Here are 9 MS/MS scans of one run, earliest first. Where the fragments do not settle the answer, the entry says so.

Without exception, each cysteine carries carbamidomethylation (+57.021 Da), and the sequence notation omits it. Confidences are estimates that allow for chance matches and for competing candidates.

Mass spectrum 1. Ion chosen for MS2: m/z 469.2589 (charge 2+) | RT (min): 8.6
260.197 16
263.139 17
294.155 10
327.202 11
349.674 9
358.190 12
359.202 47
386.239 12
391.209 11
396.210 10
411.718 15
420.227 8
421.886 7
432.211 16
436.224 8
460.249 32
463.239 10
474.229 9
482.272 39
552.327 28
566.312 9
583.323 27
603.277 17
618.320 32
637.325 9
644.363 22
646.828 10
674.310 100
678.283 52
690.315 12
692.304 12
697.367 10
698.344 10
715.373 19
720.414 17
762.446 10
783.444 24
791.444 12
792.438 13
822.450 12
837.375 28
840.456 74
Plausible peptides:
  PGSITPHTK, highly likely
Ion assignments: 396.210 b8^2+, 460.249 parent-H2O^2+, 482.272 y4, 583.323 y5, 783.444 y7, 822.450 y8-H2O, 840.456 y8

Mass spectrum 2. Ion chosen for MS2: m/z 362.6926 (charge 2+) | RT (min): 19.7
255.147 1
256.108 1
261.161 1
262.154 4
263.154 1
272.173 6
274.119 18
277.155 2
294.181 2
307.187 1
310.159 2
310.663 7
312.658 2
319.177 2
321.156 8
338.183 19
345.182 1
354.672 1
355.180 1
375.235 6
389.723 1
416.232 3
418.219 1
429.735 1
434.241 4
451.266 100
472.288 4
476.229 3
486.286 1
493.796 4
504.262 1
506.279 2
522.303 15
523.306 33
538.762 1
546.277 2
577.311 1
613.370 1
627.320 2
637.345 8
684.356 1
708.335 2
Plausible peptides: no peptide assigned

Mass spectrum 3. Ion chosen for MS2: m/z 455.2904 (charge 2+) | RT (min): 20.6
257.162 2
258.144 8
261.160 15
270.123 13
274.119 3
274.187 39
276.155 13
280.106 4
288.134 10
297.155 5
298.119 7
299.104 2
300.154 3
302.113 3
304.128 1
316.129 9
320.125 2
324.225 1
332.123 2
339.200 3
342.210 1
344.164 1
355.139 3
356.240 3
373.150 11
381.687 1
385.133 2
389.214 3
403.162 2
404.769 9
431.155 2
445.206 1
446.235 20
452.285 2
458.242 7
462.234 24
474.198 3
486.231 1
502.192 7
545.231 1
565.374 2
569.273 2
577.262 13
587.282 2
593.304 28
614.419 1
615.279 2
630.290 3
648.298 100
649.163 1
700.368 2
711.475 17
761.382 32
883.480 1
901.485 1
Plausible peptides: unidentified

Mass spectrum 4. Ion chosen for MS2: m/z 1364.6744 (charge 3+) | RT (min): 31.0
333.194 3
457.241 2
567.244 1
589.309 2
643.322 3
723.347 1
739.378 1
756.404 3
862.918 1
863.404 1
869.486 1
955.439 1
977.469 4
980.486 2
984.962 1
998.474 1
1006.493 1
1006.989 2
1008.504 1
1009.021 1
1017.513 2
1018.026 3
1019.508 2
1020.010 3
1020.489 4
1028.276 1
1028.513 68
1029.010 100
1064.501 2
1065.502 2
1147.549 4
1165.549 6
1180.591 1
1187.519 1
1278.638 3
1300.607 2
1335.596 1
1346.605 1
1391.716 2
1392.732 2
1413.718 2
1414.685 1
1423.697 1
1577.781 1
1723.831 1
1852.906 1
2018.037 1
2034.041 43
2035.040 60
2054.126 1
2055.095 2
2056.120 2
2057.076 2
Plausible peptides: unidentified

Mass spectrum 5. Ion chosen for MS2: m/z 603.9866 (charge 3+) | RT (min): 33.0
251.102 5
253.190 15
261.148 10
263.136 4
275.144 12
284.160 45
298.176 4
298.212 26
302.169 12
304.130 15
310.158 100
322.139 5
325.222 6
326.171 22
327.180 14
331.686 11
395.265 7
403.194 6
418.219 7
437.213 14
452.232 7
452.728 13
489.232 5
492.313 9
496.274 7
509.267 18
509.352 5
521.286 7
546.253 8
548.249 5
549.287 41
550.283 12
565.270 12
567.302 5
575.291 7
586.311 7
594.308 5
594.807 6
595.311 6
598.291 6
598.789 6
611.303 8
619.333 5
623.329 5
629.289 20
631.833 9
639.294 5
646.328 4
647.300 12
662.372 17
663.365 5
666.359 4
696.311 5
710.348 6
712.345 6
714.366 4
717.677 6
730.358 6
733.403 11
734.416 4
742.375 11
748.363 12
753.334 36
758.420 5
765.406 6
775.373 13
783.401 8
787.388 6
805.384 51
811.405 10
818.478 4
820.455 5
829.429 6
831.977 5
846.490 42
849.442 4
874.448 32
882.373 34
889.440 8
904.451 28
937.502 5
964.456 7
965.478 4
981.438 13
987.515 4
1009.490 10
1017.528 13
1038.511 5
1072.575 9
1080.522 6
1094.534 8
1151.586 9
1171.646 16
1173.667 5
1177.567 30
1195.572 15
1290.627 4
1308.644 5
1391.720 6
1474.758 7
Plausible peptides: unidentified
A peptide near this m/z would explain some peaks: STLVGHDTFTK (2+), giving 302.169 b3, 496.274 y4, 611.303 y5, 710.348 b7, 748.363 y6, 805.384 y7, 904.451 y8

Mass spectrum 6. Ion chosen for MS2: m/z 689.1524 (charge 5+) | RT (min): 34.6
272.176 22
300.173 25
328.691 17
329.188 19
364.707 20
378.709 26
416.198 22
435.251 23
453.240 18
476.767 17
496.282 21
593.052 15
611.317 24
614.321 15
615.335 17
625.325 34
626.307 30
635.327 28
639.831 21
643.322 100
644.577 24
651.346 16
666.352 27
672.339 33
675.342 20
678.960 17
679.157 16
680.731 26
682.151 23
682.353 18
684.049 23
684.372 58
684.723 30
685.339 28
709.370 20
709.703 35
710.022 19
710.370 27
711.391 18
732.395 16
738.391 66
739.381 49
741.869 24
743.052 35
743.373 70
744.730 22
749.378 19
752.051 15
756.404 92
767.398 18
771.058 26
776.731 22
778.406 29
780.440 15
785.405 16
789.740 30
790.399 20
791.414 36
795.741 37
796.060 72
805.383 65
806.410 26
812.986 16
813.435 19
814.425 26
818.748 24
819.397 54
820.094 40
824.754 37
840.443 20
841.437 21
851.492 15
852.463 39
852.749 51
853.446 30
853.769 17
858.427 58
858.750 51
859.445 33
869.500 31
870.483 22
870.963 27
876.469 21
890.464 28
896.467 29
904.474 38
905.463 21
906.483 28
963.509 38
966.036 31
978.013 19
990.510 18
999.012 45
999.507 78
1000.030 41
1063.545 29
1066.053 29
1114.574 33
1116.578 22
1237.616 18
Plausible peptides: no reliable match

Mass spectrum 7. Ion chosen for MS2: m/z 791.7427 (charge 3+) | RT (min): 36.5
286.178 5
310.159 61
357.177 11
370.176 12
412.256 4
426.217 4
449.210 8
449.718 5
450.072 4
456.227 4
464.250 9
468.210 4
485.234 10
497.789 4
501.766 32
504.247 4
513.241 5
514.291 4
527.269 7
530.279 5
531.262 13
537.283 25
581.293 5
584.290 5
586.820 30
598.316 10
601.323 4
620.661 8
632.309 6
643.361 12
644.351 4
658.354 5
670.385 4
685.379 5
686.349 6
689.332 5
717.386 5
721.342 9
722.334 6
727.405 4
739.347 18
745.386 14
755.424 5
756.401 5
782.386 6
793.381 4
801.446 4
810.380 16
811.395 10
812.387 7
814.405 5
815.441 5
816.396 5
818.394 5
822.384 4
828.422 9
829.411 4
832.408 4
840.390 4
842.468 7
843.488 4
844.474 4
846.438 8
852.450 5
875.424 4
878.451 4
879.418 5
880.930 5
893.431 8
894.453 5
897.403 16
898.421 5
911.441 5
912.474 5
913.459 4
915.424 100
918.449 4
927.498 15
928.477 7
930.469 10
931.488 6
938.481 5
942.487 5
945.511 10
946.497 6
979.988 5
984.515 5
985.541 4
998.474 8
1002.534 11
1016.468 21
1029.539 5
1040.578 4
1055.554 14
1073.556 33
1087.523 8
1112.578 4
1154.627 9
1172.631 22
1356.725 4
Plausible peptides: no peptide assigned

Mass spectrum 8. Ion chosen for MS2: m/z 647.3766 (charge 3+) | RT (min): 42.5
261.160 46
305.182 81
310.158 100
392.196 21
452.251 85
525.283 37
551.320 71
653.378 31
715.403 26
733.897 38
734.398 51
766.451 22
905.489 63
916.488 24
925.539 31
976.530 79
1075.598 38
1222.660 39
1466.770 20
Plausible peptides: unassigned

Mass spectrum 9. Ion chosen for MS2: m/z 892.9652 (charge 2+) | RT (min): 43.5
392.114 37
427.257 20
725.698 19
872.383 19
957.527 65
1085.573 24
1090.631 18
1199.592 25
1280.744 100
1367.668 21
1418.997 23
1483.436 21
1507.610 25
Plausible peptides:
  DM[Oxidation]ELPLLPLLAQMER, about even
Ion assignments: 392.114 b3, 957.527 y8, 1280.744 y11

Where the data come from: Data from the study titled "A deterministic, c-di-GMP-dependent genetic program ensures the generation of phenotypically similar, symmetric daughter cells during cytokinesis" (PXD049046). Organism of origin: Myxococcus xanthus. Conditions of this sample: material: cells; treatment: biotin 100 µM and cephalexin 35 µg/ml; time: 4 h; medium: 1% CTT liquid medium; extract: streptavidin enrichment of biotinylated proteins, on-bead tryptic digest. Protein digestion was performed with trypsin. Measured on Orbitrap Exploris 480 (HCD).